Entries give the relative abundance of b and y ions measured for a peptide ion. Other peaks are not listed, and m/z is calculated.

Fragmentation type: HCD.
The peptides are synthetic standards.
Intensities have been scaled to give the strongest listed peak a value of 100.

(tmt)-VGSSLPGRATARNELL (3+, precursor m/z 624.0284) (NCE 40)
132.102 13 y1
245.186 9 y2
329.239 19 b1
386.260 10 b2
473.292 28 b3
492.295 13 b8++
522.301 3 y9++
527.814 1 b9++
560.324 100 b4
578.338 6 b10++
599.339 12 y11++
613.856 9 b11++
644.373 3 y5
655.881 3 y12++
673.408 40 b5
691.907 3 b12++
742.913 1 y14++
771.423 18 y15++
816.457 10 y7
827.482 3 b7
887.495 16 y8
1155.668 3 b10
1197.670 1 y11

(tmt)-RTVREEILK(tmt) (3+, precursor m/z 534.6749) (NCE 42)
245.184 7 y2++
371.748 19 b4++
376.276 100 y1
386.271 14 b1
436.269 11 b5++
489.360 82 y2
500.790 41 b6++
557.333 7 b7++
558.353 8 y7++
602.444 44 y3
608.877 25 y8++
613.875 19 b8++
731.486 18 y4
860.529 20 y5

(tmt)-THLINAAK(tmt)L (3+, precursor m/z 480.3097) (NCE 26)
234.642 8 b2++
291.184 67 b3++
347.726 53 b4++
373.242 8 y5++
404.748 100 b5++
429.784 5 y6++
440.266 77 b6++
468.277 59 b2
475.785 23 b7++
489.360 52 y2
560.397 50 y3
581.361 59 b3
631.434 32 y4
694.445 15 b4
745.477 71 y5
808.488 3 b5
858.561 5 y6

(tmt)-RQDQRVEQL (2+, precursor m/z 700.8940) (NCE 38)
386.271 12 b1
457.262 12 b5++
571.317 42 b7++
629.357 96 b3
635.347 25 b8++
772.431 100 y6
887.458 8 y7
1015.517 12 y8

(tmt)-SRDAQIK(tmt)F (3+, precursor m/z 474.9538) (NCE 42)
166.086 15 y1
237.155 14 b2++
294.669 60 b3++
317.202 10 b1
330.187 10 b4++
394.217 45 b5++
450.759 10 b6++
523.344 100 y2
588.330 12 b3
636.428 34 y3
659.367 29 b4
764.487 6 y4
787.426 24 b5
835.524 9 y5
900.510 16 b6
950.551 5 y6